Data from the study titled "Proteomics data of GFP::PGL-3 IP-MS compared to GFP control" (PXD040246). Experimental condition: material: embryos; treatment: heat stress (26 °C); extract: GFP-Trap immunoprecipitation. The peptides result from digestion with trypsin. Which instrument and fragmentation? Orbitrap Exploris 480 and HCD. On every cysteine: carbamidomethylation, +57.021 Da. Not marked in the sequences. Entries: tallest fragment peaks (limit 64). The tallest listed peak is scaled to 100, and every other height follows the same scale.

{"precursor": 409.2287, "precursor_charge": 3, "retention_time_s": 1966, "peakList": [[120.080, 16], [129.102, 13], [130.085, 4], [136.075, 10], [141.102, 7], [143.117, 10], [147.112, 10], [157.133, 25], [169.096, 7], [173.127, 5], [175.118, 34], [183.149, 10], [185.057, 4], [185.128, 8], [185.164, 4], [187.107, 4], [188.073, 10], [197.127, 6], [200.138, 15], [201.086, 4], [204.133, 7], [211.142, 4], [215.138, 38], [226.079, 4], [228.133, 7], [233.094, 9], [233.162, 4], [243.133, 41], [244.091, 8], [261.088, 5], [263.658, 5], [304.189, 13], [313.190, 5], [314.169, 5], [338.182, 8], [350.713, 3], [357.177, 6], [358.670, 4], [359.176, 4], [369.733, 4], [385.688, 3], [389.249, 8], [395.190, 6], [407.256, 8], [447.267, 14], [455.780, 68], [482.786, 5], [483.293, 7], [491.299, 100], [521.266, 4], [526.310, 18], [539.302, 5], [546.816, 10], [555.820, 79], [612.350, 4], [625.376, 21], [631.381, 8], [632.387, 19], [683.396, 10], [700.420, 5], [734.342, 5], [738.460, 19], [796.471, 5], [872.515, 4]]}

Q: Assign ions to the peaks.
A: {"175.118": "y1+ +R", "389.249": "y3+ +TI", "526.310": "y4+ +H", "263.658": "y4++", "625.376": "y5+ +V", "313.190": "y5++", "738.460": "y6+ +I", "369.733": "y6++", "483.293": "y8++ +NI", "261.088": "b2+ +ME", "304.189": "y5-H2O++", "539.302": "y9-NH3++", "233.094": "a2+"}

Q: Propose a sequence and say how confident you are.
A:
- MENIIVHTIR | confident